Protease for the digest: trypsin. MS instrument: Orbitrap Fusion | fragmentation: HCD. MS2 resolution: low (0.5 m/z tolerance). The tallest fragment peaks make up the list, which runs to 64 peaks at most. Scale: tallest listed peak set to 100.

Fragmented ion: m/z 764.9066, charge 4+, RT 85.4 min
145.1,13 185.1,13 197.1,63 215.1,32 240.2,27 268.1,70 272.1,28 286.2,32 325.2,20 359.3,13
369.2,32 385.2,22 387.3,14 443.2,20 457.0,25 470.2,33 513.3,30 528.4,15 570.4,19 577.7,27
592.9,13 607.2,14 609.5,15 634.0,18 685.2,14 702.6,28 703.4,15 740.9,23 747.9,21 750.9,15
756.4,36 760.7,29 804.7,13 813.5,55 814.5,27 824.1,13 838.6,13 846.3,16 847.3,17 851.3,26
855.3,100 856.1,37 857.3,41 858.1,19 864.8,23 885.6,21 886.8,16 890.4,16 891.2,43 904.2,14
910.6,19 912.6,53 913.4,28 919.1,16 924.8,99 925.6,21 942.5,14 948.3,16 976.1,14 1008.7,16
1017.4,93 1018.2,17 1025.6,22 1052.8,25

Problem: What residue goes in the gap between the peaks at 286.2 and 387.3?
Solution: Spacing 101.1 -> threonine (T), residue mass 101.0.

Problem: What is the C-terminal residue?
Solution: Arginine, symbol R.

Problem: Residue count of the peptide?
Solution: 30 amino acid residues.

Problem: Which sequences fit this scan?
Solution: [Acetyl]-ATATTGTGIHAPVQPSEELGAIVGNEKLPR, 99%

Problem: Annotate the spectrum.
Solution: 197.1 b2-H2O, 215.1 b2, 268.1 b3-H2O, 272.1 y2, 286.2 b3, 369.2 b4-H2O, 385.2 y3, 387.3 b4, 457.0 y8 2+, 470.2 b5-H2O, 513.3 y4 or y9 2+, 634.0 y12 2+, 756.4 y6, 760.7 precursor-H2O 4+, 813.5 y7, 814.5 y7 isotope, 855.3 y16 2+, 857.3 y25 3+, 891.2 y26 3+, 912.6 y8, 913.4 y8 isotope, 919.1 y17 2+, 924.8 y27 3+, 1017.4 y19 2+, 1025.6 y9, 1052.8 y20 2+

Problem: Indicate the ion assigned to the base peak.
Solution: Peak m/z 855.3 -> y16 2+: the last 16 residues (PSEELGAIVGNEKLPR), charge 2+.

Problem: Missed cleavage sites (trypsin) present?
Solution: n = 1; after K27.